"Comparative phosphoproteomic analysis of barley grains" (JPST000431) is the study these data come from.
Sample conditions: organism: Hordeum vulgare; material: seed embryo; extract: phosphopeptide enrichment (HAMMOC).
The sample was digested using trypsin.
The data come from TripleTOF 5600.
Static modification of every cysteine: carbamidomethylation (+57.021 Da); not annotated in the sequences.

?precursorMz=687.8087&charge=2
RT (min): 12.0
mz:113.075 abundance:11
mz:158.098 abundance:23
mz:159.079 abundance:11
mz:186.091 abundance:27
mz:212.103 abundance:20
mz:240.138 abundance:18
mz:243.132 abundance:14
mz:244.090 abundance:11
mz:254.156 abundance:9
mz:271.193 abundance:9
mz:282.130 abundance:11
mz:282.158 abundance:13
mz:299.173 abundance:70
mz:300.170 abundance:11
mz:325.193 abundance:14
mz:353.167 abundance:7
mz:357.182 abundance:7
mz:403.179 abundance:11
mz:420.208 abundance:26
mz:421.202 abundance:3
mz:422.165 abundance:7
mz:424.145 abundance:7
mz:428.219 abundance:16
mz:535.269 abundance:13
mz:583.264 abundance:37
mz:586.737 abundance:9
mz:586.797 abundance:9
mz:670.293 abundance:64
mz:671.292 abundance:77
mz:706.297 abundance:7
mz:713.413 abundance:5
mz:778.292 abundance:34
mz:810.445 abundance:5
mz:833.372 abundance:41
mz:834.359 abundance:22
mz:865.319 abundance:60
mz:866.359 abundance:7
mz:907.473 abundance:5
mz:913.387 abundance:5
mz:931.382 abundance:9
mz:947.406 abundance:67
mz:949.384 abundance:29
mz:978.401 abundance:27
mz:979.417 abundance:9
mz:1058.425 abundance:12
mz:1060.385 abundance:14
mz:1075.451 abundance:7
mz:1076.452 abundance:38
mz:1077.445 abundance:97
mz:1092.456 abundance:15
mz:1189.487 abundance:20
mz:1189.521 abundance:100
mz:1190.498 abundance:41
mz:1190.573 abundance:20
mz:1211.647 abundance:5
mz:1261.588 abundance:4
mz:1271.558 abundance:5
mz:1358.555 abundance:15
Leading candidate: NALENYSYNMR
Match probability: 99%
Modifications: none
Chemical formula: C58H87N17O20S
Theoretical neutral mass: 1373.6034 Da
Backbone bonds with an ion: 7 of 10
Observed mass: 1373.603 Da
Residues whose order the peaks leave open: N1-A2, N9-R11
Identified fragments:
| m/z | ion |
|---|---|
| 186.091 | b2 |
| 299.173 | b3 |
| 403.179 | y3-NH3 |
| 420.208 | y3 |
| 428.219 | b4 |
| 583.264 | y4 |
| 670.293 | y5 |
| 833.372 | y6 |
| 947.406 | y7 |
| 1058.425 | y8-H2O |
| 1076.452 | y8 |
| 1189.521 | y9 |